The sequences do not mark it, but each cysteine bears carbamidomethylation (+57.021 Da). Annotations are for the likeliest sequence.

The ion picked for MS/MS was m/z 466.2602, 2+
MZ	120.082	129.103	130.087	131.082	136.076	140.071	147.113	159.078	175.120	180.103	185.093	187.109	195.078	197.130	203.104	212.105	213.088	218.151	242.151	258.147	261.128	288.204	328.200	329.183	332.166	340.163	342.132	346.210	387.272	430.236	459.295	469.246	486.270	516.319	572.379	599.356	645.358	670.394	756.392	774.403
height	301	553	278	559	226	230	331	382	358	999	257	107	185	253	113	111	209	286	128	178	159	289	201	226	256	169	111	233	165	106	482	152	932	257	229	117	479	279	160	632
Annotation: y1 = 147.113, y2 = 218.151, y3 = 346.210, y4 = 459.295, y5 = 572.379, y1-18 = 129.103, y1-17 = 130.087, y3-18 = 328.200, y3-17 = 329.183, b2-18 = 213.088, b3-18 = 342.132, a2 = 203.104
Top hit: ETEIIQAK
Match confidence: 0.99
Other possibilities: none close
Modifications: none | Calculated monoisotopic mass: 930.5022 Da | Share of listed intensity explained: 28% | Bond coverage: 5 of 7 | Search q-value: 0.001 | Measured neutral mass: 930.506 Da | Residues the ladder does not order: E1-E3

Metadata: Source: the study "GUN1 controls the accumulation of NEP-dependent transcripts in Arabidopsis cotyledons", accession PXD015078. Taxon: Arabidopsis thaliana. Conditions of this sample: strain: Col-0; genotype: wild type; material: seedlings (cotyledons); treatment: lincomycin; time: 6 days after sowing; extract: soluble protein fraction. Proteins were digested with trypsin. The mass spectrometer was Q Exactive.